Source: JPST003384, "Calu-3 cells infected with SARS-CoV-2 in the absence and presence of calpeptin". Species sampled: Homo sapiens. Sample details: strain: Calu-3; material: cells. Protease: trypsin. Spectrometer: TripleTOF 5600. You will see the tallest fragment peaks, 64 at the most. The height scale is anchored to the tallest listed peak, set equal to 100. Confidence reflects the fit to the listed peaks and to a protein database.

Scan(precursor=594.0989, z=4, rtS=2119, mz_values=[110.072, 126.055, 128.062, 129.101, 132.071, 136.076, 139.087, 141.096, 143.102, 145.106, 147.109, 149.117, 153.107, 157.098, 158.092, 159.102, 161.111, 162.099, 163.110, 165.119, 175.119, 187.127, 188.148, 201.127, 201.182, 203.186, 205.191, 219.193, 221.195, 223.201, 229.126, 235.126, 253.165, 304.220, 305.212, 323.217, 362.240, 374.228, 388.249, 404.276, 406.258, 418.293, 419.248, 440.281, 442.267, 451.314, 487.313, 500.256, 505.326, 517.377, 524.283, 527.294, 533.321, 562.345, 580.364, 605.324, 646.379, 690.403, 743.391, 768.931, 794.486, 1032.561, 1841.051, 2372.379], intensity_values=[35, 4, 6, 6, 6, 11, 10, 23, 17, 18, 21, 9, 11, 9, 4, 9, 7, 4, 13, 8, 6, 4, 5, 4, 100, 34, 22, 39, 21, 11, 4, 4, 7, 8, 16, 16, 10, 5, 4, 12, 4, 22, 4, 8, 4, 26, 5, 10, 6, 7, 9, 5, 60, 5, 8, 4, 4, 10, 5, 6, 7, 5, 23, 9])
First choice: (+304.21)-LDLRDDK(+304.21)DTIEK(+304.21)
Estimated confidence: very high, 99%
Could also be: none
Modified residues: an iTRAQ 8-plex tag on the N-terminus, an iTRAQ 8-plex tag on K7 and an iTRAQ 8-plex tag on K12 | Monoisotopic mass: 2372.3679 Da | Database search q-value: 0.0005 | Observed mass: 2372.366 Da | Order not shown by the fragments: L3-D6, K7-D8, T9-I10
Labelled peaks:
451.314 → y1
580.364 → y2
794.486 → y4
1841.051 → y10
418.293 → b1
533.321 → b2
1032.561 → b6
527.294 → b8³⁺
562.345 → y2-H2O
505.326 → a2
305.212 → tag ion